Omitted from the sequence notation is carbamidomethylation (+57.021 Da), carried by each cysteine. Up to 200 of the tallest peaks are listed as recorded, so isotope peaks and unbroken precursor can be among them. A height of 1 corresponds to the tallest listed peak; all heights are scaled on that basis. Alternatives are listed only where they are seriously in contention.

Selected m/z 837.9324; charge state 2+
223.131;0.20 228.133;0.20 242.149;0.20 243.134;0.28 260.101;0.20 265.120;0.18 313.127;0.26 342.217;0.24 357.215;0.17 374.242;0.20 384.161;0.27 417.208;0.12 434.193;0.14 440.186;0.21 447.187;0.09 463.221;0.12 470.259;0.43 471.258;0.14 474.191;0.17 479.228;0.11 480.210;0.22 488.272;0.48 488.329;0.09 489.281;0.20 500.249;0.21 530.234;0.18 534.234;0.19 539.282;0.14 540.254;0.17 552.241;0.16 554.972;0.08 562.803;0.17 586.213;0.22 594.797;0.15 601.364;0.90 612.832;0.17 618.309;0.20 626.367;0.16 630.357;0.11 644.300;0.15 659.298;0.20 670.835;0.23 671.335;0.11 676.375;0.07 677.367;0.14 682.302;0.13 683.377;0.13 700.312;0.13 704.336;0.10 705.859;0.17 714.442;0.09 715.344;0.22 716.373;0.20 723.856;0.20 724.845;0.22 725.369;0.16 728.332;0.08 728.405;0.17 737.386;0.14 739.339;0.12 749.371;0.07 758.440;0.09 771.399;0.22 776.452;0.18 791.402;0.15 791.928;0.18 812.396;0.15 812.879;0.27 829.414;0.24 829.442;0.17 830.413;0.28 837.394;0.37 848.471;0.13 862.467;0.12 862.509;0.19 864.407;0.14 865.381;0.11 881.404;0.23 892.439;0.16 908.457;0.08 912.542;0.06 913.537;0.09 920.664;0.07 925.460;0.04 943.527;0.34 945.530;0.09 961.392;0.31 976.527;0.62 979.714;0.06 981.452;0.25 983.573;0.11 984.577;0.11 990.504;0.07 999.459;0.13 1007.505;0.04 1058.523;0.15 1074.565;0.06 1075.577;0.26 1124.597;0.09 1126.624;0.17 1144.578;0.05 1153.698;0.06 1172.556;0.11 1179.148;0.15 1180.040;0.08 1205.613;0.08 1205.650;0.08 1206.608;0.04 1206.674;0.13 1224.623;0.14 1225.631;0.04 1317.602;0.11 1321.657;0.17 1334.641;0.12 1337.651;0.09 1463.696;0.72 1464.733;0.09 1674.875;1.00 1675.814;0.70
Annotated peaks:
  601.364 y5
  470.259 b4
  943.527 y8
  829.414 p-NH3++
  228.133 b2
  374.242 y3
  357.215 y3-NH3
  594.797 y10-NH3++
  1334.641 y11
  1317.602 y11-NH3
  714.442 y6
  1074.565 y9
Top hit: VQIEMMNDILNQVK
Conf.: 0.90
PTMs: none; Formula: C71H123N19O23S2; Calculated mass: 1673.8481 Da; Precursor mass error: +1.3 ppm; Intensity explained: 14%; Bonds covered: 8 of 13; Precursor neutral mass: 1673.850 Da

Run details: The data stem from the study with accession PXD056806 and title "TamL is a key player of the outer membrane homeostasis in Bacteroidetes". Species of origin: Flavobacterium johnsoniae. The digest was prepared with trypsin. The mass spectrometer was timsTOF Pro.